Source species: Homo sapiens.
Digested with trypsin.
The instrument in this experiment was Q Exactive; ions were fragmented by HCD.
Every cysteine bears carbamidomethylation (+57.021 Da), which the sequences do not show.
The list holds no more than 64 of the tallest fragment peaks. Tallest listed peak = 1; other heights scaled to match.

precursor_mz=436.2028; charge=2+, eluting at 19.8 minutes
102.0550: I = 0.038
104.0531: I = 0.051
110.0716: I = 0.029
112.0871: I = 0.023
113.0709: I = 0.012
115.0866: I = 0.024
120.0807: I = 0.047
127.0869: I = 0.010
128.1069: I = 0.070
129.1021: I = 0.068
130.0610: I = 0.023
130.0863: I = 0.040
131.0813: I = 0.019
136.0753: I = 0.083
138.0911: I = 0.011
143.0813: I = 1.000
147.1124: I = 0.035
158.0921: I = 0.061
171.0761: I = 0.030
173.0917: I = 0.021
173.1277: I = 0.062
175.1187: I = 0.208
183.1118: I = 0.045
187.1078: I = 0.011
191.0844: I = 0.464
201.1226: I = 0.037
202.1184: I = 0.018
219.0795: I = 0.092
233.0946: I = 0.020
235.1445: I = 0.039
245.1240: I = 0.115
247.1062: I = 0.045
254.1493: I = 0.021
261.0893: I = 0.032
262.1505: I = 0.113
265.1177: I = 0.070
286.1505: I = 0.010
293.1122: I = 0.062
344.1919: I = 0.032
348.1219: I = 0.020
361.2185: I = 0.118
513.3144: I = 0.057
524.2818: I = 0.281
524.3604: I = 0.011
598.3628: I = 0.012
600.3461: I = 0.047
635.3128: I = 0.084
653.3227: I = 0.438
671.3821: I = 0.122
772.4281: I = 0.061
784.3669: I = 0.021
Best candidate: SMEYVSR
Match probability: 0.99
Elemental formula: C36H58N10O13S
Calculated mass: 870.3906 Da
Intensity explained: 55%
Protein match: Basic helix-loop-helix ARNT-like protein 1 (BMAL1, O00327)
Protein's organism: Homo sapiens
Neutral mass: 870.391 Da
Fragment matches: 175.12 [y1]; 262.15 [y2]; 361.22 [y3]; 524.28 [y4]; 653.32 [y5]; 784.37 [y6]; 219.08 [b2]; 348.12 [b3]; 158.09 [y1-NH3]; 245.12 [y2-NH3]; 344.19 [y3-NH3]; 635.31 [y5-H2O]; 191.08 [a2]; 187.11 [int. VS]; 233.09 [int. ME-CO]; 261.09 [int. ME]; 265.12 [int. EY-CO]; 293.11 [int. EY]; 102.06 [imm. E]; 104.05 [imm. M]; 112.09 [imm. R-NH3]; 136.08 [imm. Y]
Looks chimeric with: VTASPLQR (2+, m/z 436.25): 201.12 [b2]; 513.31 [y4]; 600.35 [y5]; 671.38 [y6]; 772.43 [y7]